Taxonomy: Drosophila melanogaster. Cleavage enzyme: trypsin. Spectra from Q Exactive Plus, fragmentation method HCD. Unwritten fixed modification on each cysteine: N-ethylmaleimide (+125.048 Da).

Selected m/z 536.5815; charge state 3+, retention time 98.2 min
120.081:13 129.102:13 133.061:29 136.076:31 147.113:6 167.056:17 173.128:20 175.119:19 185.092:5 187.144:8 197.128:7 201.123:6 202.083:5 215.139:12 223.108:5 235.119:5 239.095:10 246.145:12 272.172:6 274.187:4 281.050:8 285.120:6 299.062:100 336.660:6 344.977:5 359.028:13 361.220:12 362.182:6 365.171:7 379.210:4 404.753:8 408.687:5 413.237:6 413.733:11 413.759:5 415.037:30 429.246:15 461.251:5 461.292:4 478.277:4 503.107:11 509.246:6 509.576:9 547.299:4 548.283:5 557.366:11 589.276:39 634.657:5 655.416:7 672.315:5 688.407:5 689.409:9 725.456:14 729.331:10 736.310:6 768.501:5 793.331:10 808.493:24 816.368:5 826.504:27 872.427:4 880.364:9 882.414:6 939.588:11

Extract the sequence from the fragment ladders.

With m/z 536.5815 and charge 3+, the precursor has a neutral mass of 1606.723 Da.

y ladder from the C-terminus, baseline water + proton = 19.018:
y1 175.119: +156.101 = R
y2 274.187: +99.068 = V
y3 361.220: +87.033 = S
y4 589.276: +228.056 = C(+125.05)
y5 736.310: +147.034 = M(+15.99)
y6 793.331: +57.021 = G
y7 880.364: +87.033 = S
Last y -> MH+ (whole peptide): 727.37 = an open gap

b ions read from the N-terminal end; the starting point is a proton (1.007):
b ion 379.210: +378.203 = an open gap
b ion 478.277: +99.067 = V
b ion 872.427: +394.150 = an open gap

Given the precursor mass, the b ion at 478.277 and the y ion at 880.364 break bonds that are 250.10 apart: perhaps S + Y (order unknown)

What the steps support is [378.203 Da]V[250.10 Da]SGM[+15.9949]CSVR; they leave the rest open.

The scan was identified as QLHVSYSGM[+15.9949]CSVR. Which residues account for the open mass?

378.203: QLH, 378.202 by calculation
250.10: SY, 250.095 by calculation
Total: 1606.723 Da calculated, 1606.723 Da from the precursor.

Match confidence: 0.99
Assignments: 589.276 = y4 | 136.076 = Imm-Y | 175.119 = y1 | 361.220 = y3 | 793.331 = y6 | 729.331 = y6-CH4SO | 880.364 = y7 | 736.310 = y5 | 362.182 = b3-NH3 | 816.368 = y7-CH4SO | 672.315 = y5-CH4SO | 548.283 = b5-NH3 | 461.251 = b4-NH3 | 547.299 = b5-H2O | 379.210 = b3 | 274.187 = y2 | 478.277 = b4 | 872.427 = b8